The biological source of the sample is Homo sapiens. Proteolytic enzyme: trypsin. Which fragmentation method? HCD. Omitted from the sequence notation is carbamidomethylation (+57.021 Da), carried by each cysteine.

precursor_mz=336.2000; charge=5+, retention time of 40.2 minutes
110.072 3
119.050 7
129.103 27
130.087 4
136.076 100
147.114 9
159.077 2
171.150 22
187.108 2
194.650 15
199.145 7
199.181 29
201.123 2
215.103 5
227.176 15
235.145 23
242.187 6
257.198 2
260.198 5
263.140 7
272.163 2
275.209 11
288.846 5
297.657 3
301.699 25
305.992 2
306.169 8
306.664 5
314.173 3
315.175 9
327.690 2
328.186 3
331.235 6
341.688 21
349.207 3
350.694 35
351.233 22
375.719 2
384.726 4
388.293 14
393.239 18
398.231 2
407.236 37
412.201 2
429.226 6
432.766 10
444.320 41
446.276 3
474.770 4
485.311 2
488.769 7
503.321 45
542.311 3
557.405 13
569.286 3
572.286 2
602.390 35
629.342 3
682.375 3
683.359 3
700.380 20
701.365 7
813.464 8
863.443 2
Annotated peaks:
ion	m/z
H immonium	110.072
y1-H2O	129.103
y1-NH3	130.087
Y immonium	136.076
y1	147.114
internal SA	159.077
internal VV-CO	171.150
internal VD-CO	187.108
y3^2	194.650
internal VV	199.145
internal IS	201.123
internal VD	215.103
internal YV-CO	235.145
internal LK	242.187
y2-H2O	257.198
internal YV	263.140
internal ISA	272.163
y2	275.209
y7^3	288.846
y5^2	301.699
b5-H2O^2	306.169
b5-NH3^2	306.664
internal VVD	314.173
b5^2	315.175
internal VDL	328.186
b6-H2O^2	341.688
b6^2	350.694
y6^2	351.233
y3	388.293
b7-H2O^2	398.231
b7^2	407.236
b3-NH3	412.201
b3	429.226
y7^2	432.766
y4-H2O	485.311
b8^2	488.769
y4	503.321
b4	542.311
y5	602.390
b5	629.342
b6-H2O	682.375
b6-NH3	683.359
b6	700.380
b7	813.464
Best candidate: KYHISALYVVDLKK
P(correct): 99%
Modified residues: none
Chemical formula: C80H129N19O20
Precursor mass error: -1.5 ppm
Intensity explained: 78%
Cleavages seen: 11 of 13
Observed mass: 1675.964 Da
Order taken from the database: K1-H3